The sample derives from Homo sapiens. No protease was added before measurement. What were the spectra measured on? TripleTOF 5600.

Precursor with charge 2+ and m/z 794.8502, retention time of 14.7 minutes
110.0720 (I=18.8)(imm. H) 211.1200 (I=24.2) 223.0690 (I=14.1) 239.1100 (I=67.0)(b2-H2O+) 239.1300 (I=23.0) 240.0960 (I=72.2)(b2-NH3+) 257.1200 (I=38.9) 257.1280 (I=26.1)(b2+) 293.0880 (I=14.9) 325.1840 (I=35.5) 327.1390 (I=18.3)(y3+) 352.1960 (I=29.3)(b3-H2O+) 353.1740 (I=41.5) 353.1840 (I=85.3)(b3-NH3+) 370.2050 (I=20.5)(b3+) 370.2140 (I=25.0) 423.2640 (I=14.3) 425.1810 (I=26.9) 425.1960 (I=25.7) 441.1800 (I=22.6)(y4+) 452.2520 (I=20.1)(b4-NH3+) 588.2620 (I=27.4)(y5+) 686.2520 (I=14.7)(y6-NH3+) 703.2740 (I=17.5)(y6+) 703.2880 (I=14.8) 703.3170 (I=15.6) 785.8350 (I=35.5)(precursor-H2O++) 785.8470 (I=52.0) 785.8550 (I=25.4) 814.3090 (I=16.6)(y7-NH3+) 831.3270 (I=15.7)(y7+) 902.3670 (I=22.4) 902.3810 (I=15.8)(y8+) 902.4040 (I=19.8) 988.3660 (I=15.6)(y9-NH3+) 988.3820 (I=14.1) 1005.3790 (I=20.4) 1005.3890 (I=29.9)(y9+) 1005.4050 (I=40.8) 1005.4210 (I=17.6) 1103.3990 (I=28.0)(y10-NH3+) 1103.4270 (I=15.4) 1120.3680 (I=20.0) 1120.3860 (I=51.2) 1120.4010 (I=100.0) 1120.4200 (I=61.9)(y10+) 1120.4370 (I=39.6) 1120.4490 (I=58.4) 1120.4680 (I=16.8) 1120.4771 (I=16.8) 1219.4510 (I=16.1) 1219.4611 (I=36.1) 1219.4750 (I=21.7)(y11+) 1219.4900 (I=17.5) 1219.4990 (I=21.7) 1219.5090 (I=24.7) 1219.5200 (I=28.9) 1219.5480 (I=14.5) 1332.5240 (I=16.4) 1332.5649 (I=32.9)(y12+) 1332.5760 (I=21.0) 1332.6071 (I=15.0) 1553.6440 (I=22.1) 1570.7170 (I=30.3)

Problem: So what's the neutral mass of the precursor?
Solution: By the relation M = (m/z − 1.00728) × 2, M is 1587.686 Da.

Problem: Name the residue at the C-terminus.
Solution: G, that is, glycine.

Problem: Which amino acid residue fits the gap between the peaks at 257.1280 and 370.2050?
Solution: Between the peaks lies a gap of 113.0770, matching leucine or isoleucine (L/I), for which the residue mass is 113.0841.

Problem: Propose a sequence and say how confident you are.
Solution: QQLVDCAQDFNNHG
Confidence in the match: 99%

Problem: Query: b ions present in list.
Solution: b2 and b3.